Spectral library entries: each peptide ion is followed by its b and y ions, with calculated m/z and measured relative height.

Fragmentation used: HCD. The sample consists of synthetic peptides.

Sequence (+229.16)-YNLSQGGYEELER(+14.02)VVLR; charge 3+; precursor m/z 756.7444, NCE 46
175.119 99 y1
288.203 13 y2
328.732 11 y5++
387.271 17 y3
393.234 46 b1
449.795 8 y7++
486.340 23 y4
507.276 100 b2
514.317 4 y8++
620.361 45 b3
656.457 2 y5
707.393 26 b4
717.391 3 y12++
835.451 11 b5
892.473 8 b6
938.500 2 y16++
949.494 16 b7
1112.557 4 b8
1241.600 5 b9

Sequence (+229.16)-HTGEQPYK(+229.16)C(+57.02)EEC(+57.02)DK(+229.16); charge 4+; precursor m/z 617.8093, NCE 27
263.153 2 b3++
326.170 4 y3++
327.674 12 b4++
367.229 5 b1
376.276 13 y1
391.703 86 b5++
440.230 7 b6++
467.263 8 b8+++
468.277 3 b2
491.303 13 y2
520.606 2 b9+++
521.761 3 b7++
525.298 8 b3
535.228 2 y6++
562.946 61 y9+++
563.620 34 b10+++
606.635 12 b11+++
651.333 16 y3
654.341 21 b4
698.320 2 b13+++
700.390 11 b8++
713.857 19 y7++
780.376 10 y4
782.399 26 b5
795.389 12 y8++
843.915 100 y9++
844.927 41 b10++
907.945 2 y10++
909.448 6 b11++
1069.449 3 y6

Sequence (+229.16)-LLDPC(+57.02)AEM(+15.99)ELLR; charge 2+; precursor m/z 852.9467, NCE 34
175.119 18 y1
288.203 2 y2
343.254 26 b1
401.287 6 y3
456.338 13 b2
530.330 2 y4
571.365 100 b3
677.365 2 y5
828.449 4 b5
899.486 3 b6
1028.528 4 b7
1134.528 12 y9
1249.555 1 y10

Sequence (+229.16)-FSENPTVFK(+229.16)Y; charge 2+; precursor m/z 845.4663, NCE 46
377.239 69 b1
464.271 63 b2
539.339 34 y2
593.313 85 b3
686.407 36 y3
707.356 100 b4
785.476 10 y4
804.409 17 b5
886.524 4 y5
905.457 24 b6
983.576 13 y6
1004.525 4 b7
1097.619 2 y7
1151.593 3 b8

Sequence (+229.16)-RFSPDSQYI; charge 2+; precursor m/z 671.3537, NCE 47
132.102 13 y1
295.165 8 y2
359.216 5 b4++
386.271 25 b1
416.729 100 b5++
460.245 10 b6++
524.275 5 b7++
533.340 3 b2
620.372 6 b3
717.424 4 b4
832.451 44 b5
919.484 12 b6
1047.542 2 b7

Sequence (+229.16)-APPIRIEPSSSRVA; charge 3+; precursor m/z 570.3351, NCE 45
189.123 8 y2
301.207 100 b1
345.224 3 y3
352.190 3 y7++
382.753 18 b5++
398.260 29 b2
432.257 4 y4
495.313 3 b3
503.816 20 b7++
519.289 6 y5
552.342 3 b8++
595.858 8 b9++
606.321 11 y6
608.397 11 b4
639.374 5 b10++
656.373 6 y12++
682.890 7 b11++
703.373 62 y7
704.899 21 y13++
832.416 10 y8
945.500 13 y9

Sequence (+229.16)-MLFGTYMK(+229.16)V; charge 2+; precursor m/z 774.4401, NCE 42
361.211 100 b1
474.295 51 b2
475.344 21 y2
606.385 22 y3
621.363 19 b3
678.385 20 b4
715.901 4 b8++
769.448 14 y4
779.432 23 b5
870.496 9 y5
927.517 14 y6
942.496 13 b6
1073.536 6 b7
1074.586 16 y7
1187.670 8 y8